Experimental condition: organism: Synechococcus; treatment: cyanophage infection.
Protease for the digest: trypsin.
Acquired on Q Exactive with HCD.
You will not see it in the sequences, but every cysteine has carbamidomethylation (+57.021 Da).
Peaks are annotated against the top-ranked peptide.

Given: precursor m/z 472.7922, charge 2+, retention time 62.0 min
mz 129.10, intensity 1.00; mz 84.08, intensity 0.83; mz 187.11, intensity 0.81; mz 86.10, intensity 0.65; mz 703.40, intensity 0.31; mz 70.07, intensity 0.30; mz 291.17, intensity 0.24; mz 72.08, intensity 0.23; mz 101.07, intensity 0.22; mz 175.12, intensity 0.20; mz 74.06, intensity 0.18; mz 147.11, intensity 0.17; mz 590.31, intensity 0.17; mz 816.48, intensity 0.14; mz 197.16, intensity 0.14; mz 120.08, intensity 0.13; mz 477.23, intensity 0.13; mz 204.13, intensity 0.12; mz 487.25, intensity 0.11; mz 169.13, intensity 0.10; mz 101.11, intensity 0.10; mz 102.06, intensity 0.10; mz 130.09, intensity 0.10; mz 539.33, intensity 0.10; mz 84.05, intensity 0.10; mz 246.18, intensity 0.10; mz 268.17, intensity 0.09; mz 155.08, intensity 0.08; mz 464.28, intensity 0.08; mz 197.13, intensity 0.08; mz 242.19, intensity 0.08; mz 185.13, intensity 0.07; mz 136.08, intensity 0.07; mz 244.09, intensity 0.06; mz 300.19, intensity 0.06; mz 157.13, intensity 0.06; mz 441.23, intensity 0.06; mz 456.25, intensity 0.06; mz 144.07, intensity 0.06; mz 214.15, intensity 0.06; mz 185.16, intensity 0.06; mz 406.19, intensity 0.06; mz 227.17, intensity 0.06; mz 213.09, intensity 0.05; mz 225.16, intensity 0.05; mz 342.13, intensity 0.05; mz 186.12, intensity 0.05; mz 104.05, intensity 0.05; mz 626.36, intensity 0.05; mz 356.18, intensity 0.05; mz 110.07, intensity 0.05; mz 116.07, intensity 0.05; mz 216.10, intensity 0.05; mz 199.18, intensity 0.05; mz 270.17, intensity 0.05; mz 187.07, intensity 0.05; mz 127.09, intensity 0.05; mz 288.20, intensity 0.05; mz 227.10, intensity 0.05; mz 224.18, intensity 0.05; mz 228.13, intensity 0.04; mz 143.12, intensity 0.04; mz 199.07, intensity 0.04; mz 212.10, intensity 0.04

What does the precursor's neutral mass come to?
It comes to 943.570 Da, via (m/z − 1.00728) × 2.

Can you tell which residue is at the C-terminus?
Lysine, i.e. K.

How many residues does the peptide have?
Length: 9 residues.

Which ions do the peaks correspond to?
147.11 y1+, 204.13 y2+, 291.17 y3+, 406.19 y4+, 477.23 y5+, 590.31 y6+, 703.40 y7+, 816.48 y8+, 242.19 b2+, 129.10 y1-H2O+, 130.09 y1-NH3+, 186.12 y2-H2O+, 187.11 y2-NH3+, 224.18 b2-H2O+, 225.16 b2-NH3+, 101.11 a1+, 464.28 precursor-NH3++, 84.08 immonium K-NH3, 86.10 immonium L/I

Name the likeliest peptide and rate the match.
KLLIADSGK
Assignment confidence: 0.99
Alternatives: none

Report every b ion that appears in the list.
b2.

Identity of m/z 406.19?
The m/z 406.19 peak is y4+, meaning the last 4 residues (DSGK), charge 1+.

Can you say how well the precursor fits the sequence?
Against the calculated m/z of 472.7924, the error is -0.4 ppm.